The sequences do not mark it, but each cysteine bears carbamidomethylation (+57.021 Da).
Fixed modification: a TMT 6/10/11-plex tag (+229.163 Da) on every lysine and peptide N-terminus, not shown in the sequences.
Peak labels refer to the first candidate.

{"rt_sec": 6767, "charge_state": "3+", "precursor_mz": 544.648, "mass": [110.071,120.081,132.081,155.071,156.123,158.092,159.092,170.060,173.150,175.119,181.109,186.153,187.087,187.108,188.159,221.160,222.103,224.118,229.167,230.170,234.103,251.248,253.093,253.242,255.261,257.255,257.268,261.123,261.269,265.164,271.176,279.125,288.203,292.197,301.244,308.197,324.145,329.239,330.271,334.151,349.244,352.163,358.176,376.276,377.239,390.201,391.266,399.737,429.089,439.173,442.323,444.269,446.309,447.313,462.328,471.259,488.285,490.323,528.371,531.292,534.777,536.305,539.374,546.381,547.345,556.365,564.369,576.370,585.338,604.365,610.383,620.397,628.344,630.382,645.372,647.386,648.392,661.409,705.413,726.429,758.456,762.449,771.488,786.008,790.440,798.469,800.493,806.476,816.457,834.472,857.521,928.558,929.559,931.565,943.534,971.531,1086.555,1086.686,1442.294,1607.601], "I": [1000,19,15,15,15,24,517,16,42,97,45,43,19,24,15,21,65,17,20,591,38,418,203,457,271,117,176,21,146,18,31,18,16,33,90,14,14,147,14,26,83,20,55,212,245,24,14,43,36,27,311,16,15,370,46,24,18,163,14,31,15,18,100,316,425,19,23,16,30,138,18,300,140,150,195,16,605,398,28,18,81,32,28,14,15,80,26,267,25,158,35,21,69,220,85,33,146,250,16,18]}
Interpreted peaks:
y1 +K 376.28
y2 +A 447.31
y3 +V 546.38
y4 +D 661.41
y5 +H 798.47
y5++ 399.74
b1 +F 377.24
b2 +L 490.32
b3 +G 547.35
b4 +T 648.39
b5 +W 834.47
b6 +H 971.53
b7 +D 1086.56
y3-H2O 528.37
b4-H2O 630.38
b5-H2O 816.46
b7-H2O++ 534.78
a1 349.24
a2 462.33
a4 620.40
a5 806.48
a6 943.53
internal HD 253.09
internal WH 324.15
internal HDV 352.16
internal WHD 439.17
Imm-H 110.07
Imm-F 120.08
Imm-W 159.09
tag ion 230.17
ID: FLGTWHDVAK
Posterior probability: 99%
Modified residues: only the fixed ones; Chemical formula: C72[13C]8H120N16[15N]2O18; Monoisotopic mass: 1630.9237 Da; Matched intensity: 58%; Bond coverage: 9 of 9; Source protein: Protein AMBP (A0A3Q2E1V6); Residues whose order the peaks leave open: none

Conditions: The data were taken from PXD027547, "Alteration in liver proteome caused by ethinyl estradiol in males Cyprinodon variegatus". Sample source (organism): Cyprinodon variegatus. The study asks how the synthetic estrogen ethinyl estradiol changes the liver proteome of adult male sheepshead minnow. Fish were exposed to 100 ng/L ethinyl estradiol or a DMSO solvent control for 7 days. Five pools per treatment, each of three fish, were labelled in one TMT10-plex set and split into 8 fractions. Conditions of this sample: run type: fraction series; material: liver; sex: male; TMT mix: 5 ethinyl estradiol 100 ng/L pools and 5 solvent control (DMSO) pools; time: 7 days exposure. Enzyme: trypsin. Instrument used: LTQ Orbitrap Elite.